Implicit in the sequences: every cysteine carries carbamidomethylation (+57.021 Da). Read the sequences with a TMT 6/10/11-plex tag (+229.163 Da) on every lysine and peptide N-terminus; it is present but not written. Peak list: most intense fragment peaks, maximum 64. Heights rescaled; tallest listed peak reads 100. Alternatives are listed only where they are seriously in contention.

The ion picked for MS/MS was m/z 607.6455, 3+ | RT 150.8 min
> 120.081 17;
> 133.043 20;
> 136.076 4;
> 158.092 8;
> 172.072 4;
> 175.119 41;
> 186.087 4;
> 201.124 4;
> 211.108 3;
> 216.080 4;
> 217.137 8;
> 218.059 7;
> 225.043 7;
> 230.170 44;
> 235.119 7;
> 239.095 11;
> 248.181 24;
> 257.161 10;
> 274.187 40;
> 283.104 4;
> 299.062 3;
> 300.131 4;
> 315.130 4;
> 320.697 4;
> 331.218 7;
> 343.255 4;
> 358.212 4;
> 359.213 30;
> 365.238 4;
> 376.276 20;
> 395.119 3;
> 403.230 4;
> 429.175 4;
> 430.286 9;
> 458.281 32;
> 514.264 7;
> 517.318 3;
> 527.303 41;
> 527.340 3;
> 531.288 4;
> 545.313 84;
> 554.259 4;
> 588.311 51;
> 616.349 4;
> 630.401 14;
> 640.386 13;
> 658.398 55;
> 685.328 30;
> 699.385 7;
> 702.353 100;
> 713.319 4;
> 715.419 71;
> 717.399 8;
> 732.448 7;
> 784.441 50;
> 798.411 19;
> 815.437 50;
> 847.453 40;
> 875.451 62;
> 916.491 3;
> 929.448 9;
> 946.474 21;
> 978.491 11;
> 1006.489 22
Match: EVSLGCMLNGQEVR, firm
Mods: only the fixed ones
Calculated mass: 1819.9123 Da
Matched intensity: 82%
Backbone bonds with an ion: 13 of 13
Protein match: Beta-2-syntrophin (SNTB2, Q13425)
Neutral mass: 1819.915 Da
Assignments: y1 175.119 | y2 274.187 | y3 403.230 | y4 531.288 | y5 588.311 | y6 702.353 | y7 815.437 | y8 946.474 | b1 359.213 | b2 458.281 | b3 545.313 | b4 658.398 | b5 715.419 | b6 875.451 | b7 1006.489 | y1-17 158.092 | y2-17 257.161 | y4-17 514.264 | y6-17 685.328 | y7-17 798.411 | y8-17 929.448 | b3-18 527.303 | b4-18 640.386 | a1 331.218 | a2 430.286 | a3 517.318 | a4 630.401 | a6 847.453 | a7 978.491 | int. NG 172.072 | int. GQ 186.087 | int. SL 201.124 | int. GC 218.059 | int. NGQ 300.131 | int. GQE 315.130 | int. NGQE 429.175 | imm C(cam) 133.043 | cleaved tag 230.170

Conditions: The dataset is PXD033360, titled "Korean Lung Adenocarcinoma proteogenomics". Derived from Homo sapiens. Sample conditions: material: lung tissue; clinical group: never-smoker lung adenocarcinoma without EGFR or ALK alteration; extract: tryptic peptides, high-pH reversed-phase fraction, global proteome; fraction: 15. Digestion protease: trypsin. Spectra were acquired by HCD fragmentation; the instrument was Q Exactive.